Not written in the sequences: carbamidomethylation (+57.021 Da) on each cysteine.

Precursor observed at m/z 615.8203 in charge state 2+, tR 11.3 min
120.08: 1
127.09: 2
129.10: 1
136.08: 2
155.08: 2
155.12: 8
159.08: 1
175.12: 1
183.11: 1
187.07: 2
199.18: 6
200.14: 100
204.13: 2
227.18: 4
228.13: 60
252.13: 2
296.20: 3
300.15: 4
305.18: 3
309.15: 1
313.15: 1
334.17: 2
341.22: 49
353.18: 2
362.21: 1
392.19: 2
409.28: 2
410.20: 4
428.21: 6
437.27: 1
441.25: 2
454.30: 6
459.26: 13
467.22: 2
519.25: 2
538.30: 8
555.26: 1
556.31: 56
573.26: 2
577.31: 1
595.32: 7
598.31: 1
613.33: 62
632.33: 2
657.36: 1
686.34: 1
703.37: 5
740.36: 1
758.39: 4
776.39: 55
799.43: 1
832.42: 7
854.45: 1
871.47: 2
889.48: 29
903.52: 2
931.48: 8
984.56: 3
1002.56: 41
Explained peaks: y1 +R (175.12), y4 +ETN (519.25), y5 +L (632.33), y6 +A (703.37), y7 +E (832.42), y8 +V (931.48), b2 +DA (187.07), b3 +I (300.15), y6-NH3 (686.34), a2 (159.08)
Putative peptide: DAIVEALETNR
Posterior probability: 0.90
Mods: none
Calculated monoisotopic mass: 1229.6252 Da
Precursor mass error: +0.7 ppm
Share of listed intensity explained: 6%
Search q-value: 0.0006
Neutral mass: 1229.626 Da

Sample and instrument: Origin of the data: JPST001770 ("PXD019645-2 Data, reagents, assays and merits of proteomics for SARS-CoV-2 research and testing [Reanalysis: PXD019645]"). Protein cleavage by trypsin. Acquired on Orbitrap Fusion Lumos.